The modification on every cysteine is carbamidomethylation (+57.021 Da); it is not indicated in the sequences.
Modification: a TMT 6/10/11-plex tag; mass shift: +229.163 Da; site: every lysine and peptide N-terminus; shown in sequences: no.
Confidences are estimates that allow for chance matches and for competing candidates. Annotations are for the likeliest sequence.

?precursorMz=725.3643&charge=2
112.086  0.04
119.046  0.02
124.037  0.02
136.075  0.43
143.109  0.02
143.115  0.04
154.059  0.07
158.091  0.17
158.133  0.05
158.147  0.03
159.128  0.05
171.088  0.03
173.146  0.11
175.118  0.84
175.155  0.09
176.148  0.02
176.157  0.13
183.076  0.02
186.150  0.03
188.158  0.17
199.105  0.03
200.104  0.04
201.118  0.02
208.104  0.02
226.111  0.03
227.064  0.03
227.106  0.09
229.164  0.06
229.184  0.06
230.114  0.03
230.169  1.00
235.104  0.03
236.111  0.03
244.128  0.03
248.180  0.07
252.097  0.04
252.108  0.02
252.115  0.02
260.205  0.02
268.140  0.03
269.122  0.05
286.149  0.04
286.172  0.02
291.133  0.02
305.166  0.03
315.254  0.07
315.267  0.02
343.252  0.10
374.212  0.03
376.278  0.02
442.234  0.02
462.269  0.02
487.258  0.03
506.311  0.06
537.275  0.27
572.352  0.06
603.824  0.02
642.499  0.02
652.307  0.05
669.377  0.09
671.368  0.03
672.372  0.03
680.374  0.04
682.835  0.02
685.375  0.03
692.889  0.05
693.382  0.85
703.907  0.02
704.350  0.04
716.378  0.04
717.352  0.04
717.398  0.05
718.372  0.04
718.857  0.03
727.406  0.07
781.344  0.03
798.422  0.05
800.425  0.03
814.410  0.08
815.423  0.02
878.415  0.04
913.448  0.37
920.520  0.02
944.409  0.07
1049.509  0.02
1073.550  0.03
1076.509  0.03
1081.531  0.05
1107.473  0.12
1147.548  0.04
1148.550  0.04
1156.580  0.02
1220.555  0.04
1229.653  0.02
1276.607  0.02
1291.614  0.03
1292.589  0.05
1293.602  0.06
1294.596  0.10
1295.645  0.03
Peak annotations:
* 175.118 = y1 +R
* 374.212 = y3 +AQ
* 537.275 = y4 +Y
* 652.307 = y5 +D
* 781.344 = y6 +E
* 944.409 = y7 +Y
* 1107.473 = y8 +Y
* 343.252 = b1 +I
* 506.311 = b2 +Y
* 669.377 = b3 +Y
* 798.422 = b4 +E
* 913.448 = b5 +D
* 1076.509 = b6 +Y
* 1147.548 = b7 +A
* 158.091 = y1-NH3
* 286.149 = y2-NH3
* 315.254 = a1
* 112.086 = imm R-NH3
* 136.075 = imm Y
* 230.169 = intact tag
* 1148.550 = b7 M+1
Top hit: IYYEDYAQR (0.99)
Modifications: only the fixed ones; Formula: C64[13C]4H97N14[15N]O20; Monoisotopic mass: 1448.7139 Da; Error: +0.1 ppm; Explained intensity: 50%; Backbone bonds with an ion: 8 of 8; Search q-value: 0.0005; Protein match: EF-hand domain-containing protein (HaLaN_07360, A0A699YQE0); Observed mass: 1448.714 Da; Order taken from the database: none

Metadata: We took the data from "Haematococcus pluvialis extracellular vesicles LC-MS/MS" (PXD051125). Enzyme: trypsin.